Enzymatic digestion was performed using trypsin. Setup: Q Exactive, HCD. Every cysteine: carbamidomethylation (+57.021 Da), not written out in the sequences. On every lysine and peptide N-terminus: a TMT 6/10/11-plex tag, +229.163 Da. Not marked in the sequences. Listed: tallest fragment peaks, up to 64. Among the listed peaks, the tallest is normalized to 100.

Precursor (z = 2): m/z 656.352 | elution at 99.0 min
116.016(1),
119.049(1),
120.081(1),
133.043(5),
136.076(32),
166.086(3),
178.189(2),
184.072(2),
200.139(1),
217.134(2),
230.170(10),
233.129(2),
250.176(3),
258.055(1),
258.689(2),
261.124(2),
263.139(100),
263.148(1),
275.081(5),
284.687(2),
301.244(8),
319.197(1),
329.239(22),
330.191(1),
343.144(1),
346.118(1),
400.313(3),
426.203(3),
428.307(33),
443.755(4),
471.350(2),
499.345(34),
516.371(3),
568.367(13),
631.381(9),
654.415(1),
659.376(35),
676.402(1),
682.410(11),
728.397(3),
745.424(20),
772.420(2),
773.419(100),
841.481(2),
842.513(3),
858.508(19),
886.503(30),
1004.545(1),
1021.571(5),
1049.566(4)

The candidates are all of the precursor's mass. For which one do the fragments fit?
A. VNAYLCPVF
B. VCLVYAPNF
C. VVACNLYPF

C - VVACNLYPF. b and y ions that find a matching peak: 2 for A, 2 for B and 10 for C.

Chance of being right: 0.99
Fragment annotation:
* 120.081 = immonium F
* 133.043 = immonium C(cam)
* 136.076 = immonium Y
* 166.086 = y1
* 230.170 = intact tag
* 233.129 = int YP-CO
* 261.124 = int YP
* 263.139 = y2
* 275.081 = int CN
* 301.244 = a1
* 329.239 = b1
* 346.118 = int ACN
* 400.313 = a2
* 426.203 = y3
* 428.307 = b2
* 471.350 = a3
* 499.345 = b3
* 631.381 = a4
* 659.376 = b4
* 745.424 = a5
* 773.419 = b5
* 858.508 = a6
* 886.503 = b6
* 1021.571 = a7
* 1049.566 = b7